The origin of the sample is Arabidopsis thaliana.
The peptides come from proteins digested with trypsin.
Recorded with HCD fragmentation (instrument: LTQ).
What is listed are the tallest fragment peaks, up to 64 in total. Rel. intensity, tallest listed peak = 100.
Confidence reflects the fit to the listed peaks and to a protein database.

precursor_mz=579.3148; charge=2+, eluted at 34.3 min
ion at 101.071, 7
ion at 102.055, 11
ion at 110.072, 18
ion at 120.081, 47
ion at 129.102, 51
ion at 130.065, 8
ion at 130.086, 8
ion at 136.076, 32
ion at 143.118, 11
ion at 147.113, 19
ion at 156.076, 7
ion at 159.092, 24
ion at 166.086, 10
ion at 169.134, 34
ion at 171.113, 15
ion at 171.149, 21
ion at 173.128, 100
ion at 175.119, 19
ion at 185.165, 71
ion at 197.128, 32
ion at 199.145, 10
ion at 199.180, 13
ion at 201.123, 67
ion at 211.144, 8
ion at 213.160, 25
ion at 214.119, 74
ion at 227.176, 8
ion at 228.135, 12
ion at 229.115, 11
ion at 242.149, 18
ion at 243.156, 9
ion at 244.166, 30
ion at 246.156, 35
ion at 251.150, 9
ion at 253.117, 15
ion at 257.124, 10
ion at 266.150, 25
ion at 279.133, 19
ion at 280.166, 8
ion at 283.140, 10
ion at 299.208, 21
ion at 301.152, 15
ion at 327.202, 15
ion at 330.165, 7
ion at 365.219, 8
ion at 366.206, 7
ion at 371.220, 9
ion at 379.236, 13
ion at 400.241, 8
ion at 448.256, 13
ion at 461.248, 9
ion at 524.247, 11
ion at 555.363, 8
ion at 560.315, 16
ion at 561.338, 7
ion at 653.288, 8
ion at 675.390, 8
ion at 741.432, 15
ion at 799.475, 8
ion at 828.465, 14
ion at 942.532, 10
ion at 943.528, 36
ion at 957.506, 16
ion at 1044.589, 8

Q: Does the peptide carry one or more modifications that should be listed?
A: None.

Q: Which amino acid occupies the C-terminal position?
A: The residue is lysine (K).

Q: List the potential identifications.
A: SLESPVMGLPK (prob. 99%)

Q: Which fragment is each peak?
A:
mz,ion
102.06,imm. E
129.10,y1-H2O
130.09,y1-NH3
147.11,y1
173.13,a2
201.12,b2
244.17,y2
330.17,b3
371.22,y7^2
741.43,y7
828.47,y8
957.51,y9

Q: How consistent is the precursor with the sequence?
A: That is an error of -1.0 ppm, since the calculated m/z is 579.3154.

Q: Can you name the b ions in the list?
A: b2 and b3.